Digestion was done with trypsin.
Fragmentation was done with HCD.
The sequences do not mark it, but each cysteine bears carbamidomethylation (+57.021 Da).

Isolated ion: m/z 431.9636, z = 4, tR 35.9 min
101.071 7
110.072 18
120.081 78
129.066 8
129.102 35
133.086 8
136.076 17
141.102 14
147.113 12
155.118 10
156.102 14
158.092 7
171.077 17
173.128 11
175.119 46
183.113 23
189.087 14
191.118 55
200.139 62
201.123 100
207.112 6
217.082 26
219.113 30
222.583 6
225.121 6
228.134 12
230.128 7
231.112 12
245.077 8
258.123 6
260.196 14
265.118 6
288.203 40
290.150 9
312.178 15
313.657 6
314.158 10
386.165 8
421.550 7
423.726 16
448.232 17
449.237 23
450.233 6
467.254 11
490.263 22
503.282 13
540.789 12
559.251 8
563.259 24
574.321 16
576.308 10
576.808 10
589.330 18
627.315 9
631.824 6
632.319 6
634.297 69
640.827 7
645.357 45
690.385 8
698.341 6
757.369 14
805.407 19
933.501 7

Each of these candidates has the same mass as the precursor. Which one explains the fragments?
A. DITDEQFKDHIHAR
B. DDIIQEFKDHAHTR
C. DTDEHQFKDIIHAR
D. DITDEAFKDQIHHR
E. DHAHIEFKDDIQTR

The answer is D. Count of matched b and y ions: 5 for A, 2 for B, 3 for C, 12 for D and 2 for E.

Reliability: secure, 99%
Peak annotations: 101.071 (imm. Q) | 110.072 (imm. H) | 120.081 (imm. F) | 158.092 (y1-NH3) | 175.119 (y1) | 201.123 (a2) | 225.121 (y3²⁺) | 312.178 (y2) | 449.237 (y3) | 467.254 (y7²⁺) | 540.789 (y8²⁺) | 576.308 (y9²⁺) | 576.808 (y9²⁺+i) | 631.824 (y10-H2O²⁺) | 632.319 (y10-NH3²⁺) | 640.827 (y10²⁺) | 690.385 (y5) | 698.341 (y11²⁺) | 805.407 (y6) | 933.501 (y7)